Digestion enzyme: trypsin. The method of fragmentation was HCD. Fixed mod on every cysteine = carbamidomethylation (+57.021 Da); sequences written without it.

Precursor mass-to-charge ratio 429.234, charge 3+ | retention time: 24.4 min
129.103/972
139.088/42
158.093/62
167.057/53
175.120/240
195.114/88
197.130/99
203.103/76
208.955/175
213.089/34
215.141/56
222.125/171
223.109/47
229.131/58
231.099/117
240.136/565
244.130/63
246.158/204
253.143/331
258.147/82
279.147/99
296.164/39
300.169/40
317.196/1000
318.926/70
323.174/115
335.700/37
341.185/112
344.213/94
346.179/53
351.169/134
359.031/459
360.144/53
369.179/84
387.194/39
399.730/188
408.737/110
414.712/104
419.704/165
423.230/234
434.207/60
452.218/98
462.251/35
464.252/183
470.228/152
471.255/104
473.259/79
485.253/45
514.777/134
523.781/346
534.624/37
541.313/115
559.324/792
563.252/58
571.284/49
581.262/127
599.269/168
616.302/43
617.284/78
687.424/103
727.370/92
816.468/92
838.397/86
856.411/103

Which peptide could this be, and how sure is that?
- (pyro)-QKTEEKEIAAR	secure

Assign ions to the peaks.
  158.093 y1-17
  175.120 y1
  203.103 internal TE-28
  213.089 internal TE-18
  222.125 b2-18
  223.109 b2-17
  229.131 y2-17
  231.099 internal TE
  240.136 b2
  246.158 y2
  258.147 internal EK
  300.169 y3-17
  317.196 y3
  323.174 b3-18
  335.700 y6-17^2
  341.185 b3
  344.213 y6^2
  360.144 internal TEE
  369.179 internal EEK-18
  387.194 internal EEK
  399.730 y7-18^2
  408.737 y7^2
  419.704 b7-18^2
  423.230 precursor-18^3
  452.218 b4-18
  464.252 y8-18^2
  470.228 b4
  473.259 y8^2
  485.253 b8^2
  514.777 y9-18^2
  523.781 y9^2
  541.313 y5-18
  559.324 y5
  581.262 b5-18
  599.269 b5
  687.424 y6
  727.370 b6
  816.468 y7
  838.397 b7-18
  856.411 b7

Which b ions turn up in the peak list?
b2, b3, b4, b5, b6, b7 and b8.

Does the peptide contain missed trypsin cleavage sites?
Yes: after K2 and K6 (2 in all).

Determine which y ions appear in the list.
y1, y2, y3, y5, y6, y7, y8 and y9.